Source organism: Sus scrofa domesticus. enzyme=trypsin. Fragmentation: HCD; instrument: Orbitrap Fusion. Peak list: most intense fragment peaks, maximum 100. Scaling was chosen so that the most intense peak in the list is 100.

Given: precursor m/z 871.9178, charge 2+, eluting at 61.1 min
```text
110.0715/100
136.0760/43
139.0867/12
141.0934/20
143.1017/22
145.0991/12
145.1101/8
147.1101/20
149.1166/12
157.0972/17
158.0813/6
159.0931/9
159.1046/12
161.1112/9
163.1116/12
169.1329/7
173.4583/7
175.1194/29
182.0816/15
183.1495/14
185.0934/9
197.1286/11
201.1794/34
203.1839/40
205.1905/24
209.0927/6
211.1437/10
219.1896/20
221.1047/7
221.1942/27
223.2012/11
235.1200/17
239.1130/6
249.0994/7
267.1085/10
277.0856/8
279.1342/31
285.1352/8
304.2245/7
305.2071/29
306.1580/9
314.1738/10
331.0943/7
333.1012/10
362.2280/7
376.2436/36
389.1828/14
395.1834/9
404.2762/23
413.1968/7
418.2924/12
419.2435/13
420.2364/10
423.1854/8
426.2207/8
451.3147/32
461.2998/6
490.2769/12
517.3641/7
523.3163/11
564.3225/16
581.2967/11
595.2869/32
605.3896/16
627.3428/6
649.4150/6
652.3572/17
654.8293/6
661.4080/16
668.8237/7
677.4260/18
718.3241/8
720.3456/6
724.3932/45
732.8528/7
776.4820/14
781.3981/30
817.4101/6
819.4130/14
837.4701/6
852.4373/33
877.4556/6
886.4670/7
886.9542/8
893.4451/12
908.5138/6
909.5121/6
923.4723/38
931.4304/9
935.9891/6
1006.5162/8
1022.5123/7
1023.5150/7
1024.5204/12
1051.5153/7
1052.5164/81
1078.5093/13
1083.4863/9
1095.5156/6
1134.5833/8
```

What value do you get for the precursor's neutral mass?
Result 1741.821 Da; calc: (m/z − 1.00728) × 2.

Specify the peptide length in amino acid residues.
Length: 12 residues.

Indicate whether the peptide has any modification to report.
Yes. To be listed: an iTRAQ 8-plex tag on the N-terminus.

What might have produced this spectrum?
(itraq8)-AFEEAAEHFQPY
How sure: firm
Not ruled out: none

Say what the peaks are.
imm H at 110.0715; imm Y at 136.0760; y1 at 182.0816; y2 at 279.1342; b1 at 376.2436; y3-H2O at 389.1828; b2 at 523.3163; b8++ at 595.2869; b3 at 652.3572; b9++ at 668.8237; b10++ at 732.8528; b4 at 781.3981; b5 at 852.4373; b6 at 923.4723; a7 at 1024.5204; b7 at 1052.5164